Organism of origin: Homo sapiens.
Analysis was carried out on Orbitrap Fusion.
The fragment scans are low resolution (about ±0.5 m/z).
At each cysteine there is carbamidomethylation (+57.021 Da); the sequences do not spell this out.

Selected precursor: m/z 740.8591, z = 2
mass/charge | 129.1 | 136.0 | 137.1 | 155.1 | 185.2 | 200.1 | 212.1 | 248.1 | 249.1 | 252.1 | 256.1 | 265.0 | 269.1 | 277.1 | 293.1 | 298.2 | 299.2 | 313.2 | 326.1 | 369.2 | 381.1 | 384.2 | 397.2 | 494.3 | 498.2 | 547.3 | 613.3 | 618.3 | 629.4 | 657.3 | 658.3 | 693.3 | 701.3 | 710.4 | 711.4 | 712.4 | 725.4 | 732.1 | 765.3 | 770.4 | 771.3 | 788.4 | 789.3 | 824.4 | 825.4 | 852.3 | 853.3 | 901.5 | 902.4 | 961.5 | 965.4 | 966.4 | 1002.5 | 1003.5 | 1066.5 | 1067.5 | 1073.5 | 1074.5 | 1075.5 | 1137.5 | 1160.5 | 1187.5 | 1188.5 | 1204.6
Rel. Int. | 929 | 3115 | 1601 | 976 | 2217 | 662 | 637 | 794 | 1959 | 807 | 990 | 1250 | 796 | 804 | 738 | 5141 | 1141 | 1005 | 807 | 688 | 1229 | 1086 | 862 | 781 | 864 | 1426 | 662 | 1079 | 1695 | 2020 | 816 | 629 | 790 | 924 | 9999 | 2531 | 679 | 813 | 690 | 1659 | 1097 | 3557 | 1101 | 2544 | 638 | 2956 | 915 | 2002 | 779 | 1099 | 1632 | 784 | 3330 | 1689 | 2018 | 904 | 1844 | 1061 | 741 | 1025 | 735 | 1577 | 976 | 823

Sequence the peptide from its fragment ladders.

A neutral mass of 1479.704 Da follows from the precursor at m/z 740.8591 with charge 2+.

The y ladder begins at 19.018 (water plus a proton) and is read from the C-terminus:
y(n) 185.2: +166.2 = a gap, not read here
y(n) 256.1: +70.9 = A
y(n) 313.2: +57.1 = G
y(n) 384.2: +71.0 = A
y(n) 547.3: +163.1 = Y
y(n) 618.3: +71.0 = A
y(n) 765.3: +147.0 = maybe F, or M(+15.99)
y(n) 852.3: +87.0 = S
y(n) 965.4: +113.1 = L/I
y(n) 1066.5: +101.1 = T
y(n) 1137.5: +71.0 = A
End of the y ladder to MH+: 343.2 = a gap, not read here

Starting from a proton (1.007), the b series reads from the N-terminus:
b(n) 129.1: +128.1 = a gap consistent with K/Q, or A + G
b(n) 200.1: +71.0 = A
b(n) 629.4: +429.3 = a gap, not read here

b 200.1 plus y 1137.5 differs from the neutral mass plus two protons by 144.1 = a gap consistent with G + S

Result: <128.1>A<144.1>ATLS<147.0>AYAGA<166.2>, incomplete where a mass is shown. L = Leu or Ile.

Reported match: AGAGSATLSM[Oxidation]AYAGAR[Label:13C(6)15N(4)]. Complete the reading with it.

Gap 128.1 -> AG (128.059)
Gap 144.1 -> GS (144.053)
Gap 147.0 -> M[Oxidation] (147.035)
Gap 166.2 -> R[Label:13C(6)15N(4)] (166.109)
Calculated mass 1479.702 Da; observed 1479.704 Da.

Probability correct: 0.99
Peaks accounted for:
136.0: imm Y
852.3: y8
185.2: y1
1066.5: y10
629.4: b8
965.4: y9
547.3: y5
384.2: y4
618.3: y6
1137.5: y11
313.2: y3
256.1: y2
129.1: b2
853.3: y8+i
1067.5: y10+i
498.2: b7-H2O
397.2: b6-H2O
732.1: prec-H2O(2+)
326.1: b5-H2O
966.4: y9+i
765.3: y7
200.1: b3